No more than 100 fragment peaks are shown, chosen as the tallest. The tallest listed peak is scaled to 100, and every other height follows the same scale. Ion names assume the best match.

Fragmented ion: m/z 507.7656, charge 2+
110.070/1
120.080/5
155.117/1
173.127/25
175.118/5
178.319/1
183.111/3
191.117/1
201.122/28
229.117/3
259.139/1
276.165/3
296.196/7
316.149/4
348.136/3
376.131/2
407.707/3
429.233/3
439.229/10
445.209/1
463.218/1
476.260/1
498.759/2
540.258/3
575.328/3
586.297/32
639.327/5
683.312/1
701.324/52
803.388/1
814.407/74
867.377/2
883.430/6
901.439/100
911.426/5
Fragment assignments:
y_1: 175.118
y_2: 276.165
y_3: 439.229
y_4: 586.297
y_5: 701.324
y_6: 814.407
y_6(2+): 407.707
y_7: 901.439
b_2: 201.122
b_4: 429.233
y_2-17: 259.139
y_5-18: 683.312
y_7-18: 883.430
b_2-18: 183.111
b_3-18: 296.196
a_2: 173.127
p-18(2+): 498.759
internal LD: 229.117
internal SLD: 316.149
internal SLDF: 463.218
Imm-F: 120.080
Candidate: ISLDFYTR
Confidence: 0.99
PTMs: none | Elemental formula: C47H71N11O14 | Monoisotopic mass: 1013.5182 Da | Precursor mass error: -1.5 ppm | Matched intensity: 92% | Cleavages seen: 7 of 7 | Residues whose order the peaks leave open: none

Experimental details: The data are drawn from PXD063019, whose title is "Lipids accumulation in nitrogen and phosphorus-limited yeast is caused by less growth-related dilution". Organisms in this study: Yarrowia lipolytica and Rhodotorula toruloides. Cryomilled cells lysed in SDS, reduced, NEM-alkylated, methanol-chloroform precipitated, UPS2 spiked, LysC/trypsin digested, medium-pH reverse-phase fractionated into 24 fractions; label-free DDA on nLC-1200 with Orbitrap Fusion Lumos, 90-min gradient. Sample conditions: strain: IFO0880; material: cells; method: label-free data-dependent acquisition, Orbitrap Fusion Lumos. Cleaved with trypsin. Acquired with HCD fragmentation.